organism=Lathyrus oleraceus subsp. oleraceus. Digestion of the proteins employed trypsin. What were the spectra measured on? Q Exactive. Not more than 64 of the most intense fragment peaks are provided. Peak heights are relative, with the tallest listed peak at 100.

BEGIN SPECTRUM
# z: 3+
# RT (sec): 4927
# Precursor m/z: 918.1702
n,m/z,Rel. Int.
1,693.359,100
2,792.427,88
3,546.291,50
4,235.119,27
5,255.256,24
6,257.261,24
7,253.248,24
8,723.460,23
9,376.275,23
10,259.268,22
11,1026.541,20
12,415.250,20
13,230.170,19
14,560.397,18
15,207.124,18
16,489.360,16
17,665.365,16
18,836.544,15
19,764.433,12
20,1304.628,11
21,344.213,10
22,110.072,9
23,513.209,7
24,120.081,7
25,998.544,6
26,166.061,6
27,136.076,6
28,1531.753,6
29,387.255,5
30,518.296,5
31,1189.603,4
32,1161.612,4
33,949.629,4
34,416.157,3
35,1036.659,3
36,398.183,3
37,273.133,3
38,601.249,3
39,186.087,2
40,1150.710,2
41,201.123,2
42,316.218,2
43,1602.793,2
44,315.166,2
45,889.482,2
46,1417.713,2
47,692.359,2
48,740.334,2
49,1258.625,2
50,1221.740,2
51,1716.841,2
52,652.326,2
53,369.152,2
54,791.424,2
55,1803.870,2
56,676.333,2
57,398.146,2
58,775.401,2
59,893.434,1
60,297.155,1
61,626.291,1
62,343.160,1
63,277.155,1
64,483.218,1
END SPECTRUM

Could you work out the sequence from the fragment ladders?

The neutral mass is 2751.489 Da for the 3+ precursor at m/z 918.1702.

Reading from the C-terminal end, the y series starts at water plus a proton (19.018):
y1 376.275: +357.257 = K(+229.16)
y2 489.360: +113.085 = L/I
y3 560.397: +71.037 = A
y4 723.460: +163.063 = Y
y5 836.544: +113.084 = L/I
y6 949.629: +113.085 = L/I
y7 1036.659: +87.030 = S
y8 1150.710: +114.051 = N
y9 1221.740: +71.030 = A
End of the y ladder to MH+: 1530.76 = a stretch that the mass alone does not identify

b-ion series, N-terminus onward, starting at 1.007 (a proton):
b1 344.213: +343.206 = N with the terminal +229.16
b2 415.250: +71.037 = A
b3 546.291: +131.041 = M
b4 693.359: +147.068 = F
b5 792.427: +99.068 = V
b6 889.482: +97.055 = P
b7 1026.541: +137.059 = H
b8 1189.603: +163.062 = Y
b9 1304.628: +115.025 = maybe D
b10 1417.713: +113.085 = L/I
b11 1531.753: +114.040 = N
b12 1602.793: +71.040 = A
b13 1716.841: +114.048 = N
b14 1803.870: +87.029 = S

Together the steps give (tmt)-NAMFVPHY<gap 115.025>LNANSLLYALK(tmt), with each open stretch written as its mass. Leu and Ile weigh the same, so both are written L.

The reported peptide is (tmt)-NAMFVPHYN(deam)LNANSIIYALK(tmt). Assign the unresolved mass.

115.025 Da is N(deam), whose residues add up to 115.027.
Whole peptide: calculated 2751.482 Da, measured 2751.489.

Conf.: 90%
Next best: (tmt)-NAMFVPHYNLN(deam)ANSIIYALK(tmt) [5%]
Assignments, assuming the first: {"693.359": "b4", "792.427": "b5", "546.291": "b3", "235.119": "PH internal", "723.460": "y4", "376.275": "y1", "1026.541": "b7", "415.250": "b2", "230.170": "whole tag", "560.397": "y3", "207.124": "PH-CO internal", "489.360": "y2", "665.365": "a4", "836.544": "y5", "764.433": "a5", "1304.628": "b9", "344.213": "b1", "110.072": "imm. H", "513.209": "PHYN(deam) internal", "120.081": "imm. F", "998.544": "a7", "136.076": "imm. Y", "1531.753": "b11", "387.255": "a2", "518.296": "a3", "1189.603": "b8", "1161.612": "a8", "949.629": "y6", "416.157": "HYN(deam) internal", "1036.659": "y7", "398.183": "PHY internal", "186.087": "NA internal", "1150.710": "y8", "201.123": "SI internal", "316.218": "a1", "1602.793": "b12", "315.166": "NSI internal", "889.482": "b6", "1417.713": "b10", "740.334": "PHYN(deam)LN internal", "1221.740": "y9", "1716.841": "b13", "1803.870": "b14", "676.333": "b4-NH3", "775.401": "b5-NH3", "893.434": "b14-H2O(2+)", "297.155": "NSI-H2O internal", "626.291": "PHYN(deam)L internal", "343.160": "N(deam)LN internal", "277.155": "IY internal"}